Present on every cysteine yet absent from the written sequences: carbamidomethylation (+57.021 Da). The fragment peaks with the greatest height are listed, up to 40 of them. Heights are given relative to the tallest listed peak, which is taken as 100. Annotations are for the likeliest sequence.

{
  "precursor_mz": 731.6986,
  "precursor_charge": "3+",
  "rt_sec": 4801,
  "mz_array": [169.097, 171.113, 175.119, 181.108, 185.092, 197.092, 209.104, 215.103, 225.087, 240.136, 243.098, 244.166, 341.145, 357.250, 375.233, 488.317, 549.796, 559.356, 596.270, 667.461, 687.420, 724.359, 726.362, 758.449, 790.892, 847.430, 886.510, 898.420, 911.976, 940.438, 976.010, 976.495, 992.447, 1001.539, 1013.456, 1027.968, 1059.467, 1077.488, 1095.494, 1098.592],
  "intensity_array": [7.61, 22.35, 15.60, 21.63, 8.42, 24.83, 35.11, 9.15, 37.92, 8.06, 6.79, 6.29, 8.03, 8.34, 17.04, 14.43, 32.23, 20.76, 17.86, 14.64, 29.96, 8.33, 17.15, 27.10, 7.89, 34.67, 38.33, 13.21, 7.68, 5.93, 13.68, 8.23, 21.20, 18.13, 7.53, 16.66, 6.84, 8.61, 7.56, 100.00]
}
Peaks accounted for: 175.119 is y1 | 375.233 is y3 | 488.317 is y4 | 559.356 is y5 | 687.420 is y6 | 758.449 is y7 | 886.510 is y8 | 1001.539 is y9 | 1098.592 is y10 | 549.796 is y10++ | 726.362 is y13++ | 790.892 is y14++ | 847.430 is y15++ | 976.010 is y17++ | 243.098 is b2 | 1095.494 is b9 | 225.087 is b2-H2O | 724.359 is b6-H2O | 940.438 is b8-H2O | 1077.488 is b9-H2O | 215.103 is a2 | 341.145 is internal PDQ
Shortlist: {"(ac)-EAEKLESEHPDQAQAILSR": "likely"}

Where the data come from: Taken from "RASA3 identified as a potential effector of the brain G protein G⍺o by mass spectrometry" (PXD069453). Sample from Mus musculus. The protease used was trypsin. The spectra come from Q Exactive Plus, and fragmentation was by HCD.